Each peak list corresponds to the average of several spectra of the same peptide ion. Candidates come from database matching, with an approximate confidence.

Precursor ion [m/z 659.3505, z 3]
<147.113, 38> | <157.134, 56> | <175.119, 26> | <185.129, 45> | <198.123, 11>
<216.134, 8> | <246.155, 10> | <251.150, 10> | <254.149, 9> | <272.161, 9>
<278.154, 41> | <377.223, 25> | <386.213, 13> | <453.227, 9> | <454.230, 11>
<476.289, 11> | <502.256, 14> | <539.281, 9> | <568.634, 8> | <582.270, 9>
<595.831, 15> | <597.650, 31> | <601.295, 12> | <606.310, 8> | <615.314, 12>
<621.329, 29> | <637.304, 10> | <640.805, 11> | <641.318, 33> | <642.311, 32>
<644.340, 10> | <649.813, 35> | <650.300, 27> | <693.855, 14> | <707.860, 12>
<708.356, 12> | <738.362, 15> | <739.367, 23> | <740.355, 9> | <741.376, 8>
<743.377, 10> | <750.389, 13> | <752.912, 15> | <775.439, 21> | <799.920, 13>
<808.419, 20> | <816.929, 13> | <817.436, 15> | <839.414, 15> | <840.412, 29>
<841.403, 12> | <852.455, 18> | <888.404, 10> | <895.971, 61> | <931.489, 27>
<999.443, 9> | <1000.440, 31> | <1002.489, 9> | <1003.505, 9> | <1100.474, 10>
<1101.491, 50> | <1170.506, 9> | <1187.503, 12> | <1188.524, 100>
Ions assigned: 147.113: y1 | 278.154: y2 | 377.223: y3 | 476.289: y4 | 775.439: y7 | 595.831: y11 2+ | 817.436: y14 2+ | 185.129: b2 | 272.161: b3 | 808.419: y14-H2O 2+ | 254.149: b3-H2O | 454.230: b5-NH3 | 649.813: b12-H2O 2+ | 157.134: a2
Candidate sequences:
1. LASAQK(cm)ETGEKDALVVMK [0.99]
Explained intensity: 28%; Source protein: Acetyl-coenzyme A carboxylase carboxyl transferase subunit beta (accD, P0A9Q5); Residues: 95-112; Residues whose order the peaks leave open: L1-A2, Q5-E7, T8-K11, D12-L14

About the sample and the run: The material is from Escherichia coli. Fragmentation method: HCD.